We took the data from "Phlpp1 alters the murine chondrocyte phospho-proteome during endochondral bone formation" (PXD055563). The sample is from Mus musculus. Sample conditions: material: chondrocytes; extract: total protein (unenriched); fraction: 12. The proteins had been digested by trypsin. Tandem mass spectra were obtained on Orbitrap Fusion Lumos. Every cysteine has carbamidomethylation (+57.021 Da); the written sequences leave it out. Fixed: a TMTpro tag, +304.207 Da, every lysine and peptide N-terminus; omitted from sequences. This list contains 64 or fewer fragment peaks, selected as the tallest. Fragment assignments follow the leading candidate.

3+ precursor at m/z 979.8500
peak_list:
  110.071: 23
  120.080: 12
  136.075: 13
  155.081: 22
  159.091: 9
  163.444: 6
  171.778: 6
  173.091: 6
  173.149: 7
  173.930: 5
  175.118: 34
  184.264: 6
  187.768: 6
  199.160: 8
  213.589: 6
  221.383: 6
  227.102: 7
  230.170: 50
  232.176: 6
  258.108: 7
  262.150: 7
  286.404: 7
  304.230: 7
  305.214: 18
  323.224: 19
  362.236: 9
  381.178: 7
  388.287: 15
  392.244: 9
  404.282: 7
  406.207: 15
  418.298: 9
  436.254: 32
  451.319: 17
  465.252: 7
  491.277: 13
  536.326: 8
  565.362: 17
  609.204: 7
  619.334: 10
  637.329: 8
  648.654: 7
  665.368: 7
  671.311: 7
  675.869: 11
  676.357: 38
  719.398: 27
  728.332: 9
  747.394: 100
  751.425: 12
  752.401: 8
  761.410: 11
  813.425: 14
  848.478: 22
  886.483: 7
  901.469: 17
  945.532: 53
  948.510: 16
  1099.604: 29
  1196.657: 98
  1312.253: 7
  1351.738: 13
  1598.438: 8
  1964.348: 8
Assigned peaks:
- imm(F), 120.080
- PG internal, 155.081
- EQ internal, 258.108
- cleaved tag, 305.214
- b1, 362.236
- PPGE internal, 381.178
- PGPPG internal, 406.207
- y1, 451.319
- b2, 491.277
- y3, 565.362
- b3, 619.334
- y12^2+, 675.869
- b4, 676.357
- a5, 719.398
- b5, 747.394
- y5, 751.425
- y6, 848.478
- b7, 901.469
- y7, 945.532
- y9, 1099.604
- y10, 1196.657
Possible identities:
1) GEQGAPGPSGFQGLPGPPGPPGEGGK: 0.99
Molecular formula: C118[13C]14H203N31[15N]4O40
Explained intensity: 54%
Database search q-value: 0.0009
Taxon: Mus musculus
Observed mass: 2936.528 Da
Residues the ladder does not order: P6-G7, P8-L14, P15-G16, P18-G19, G22-E23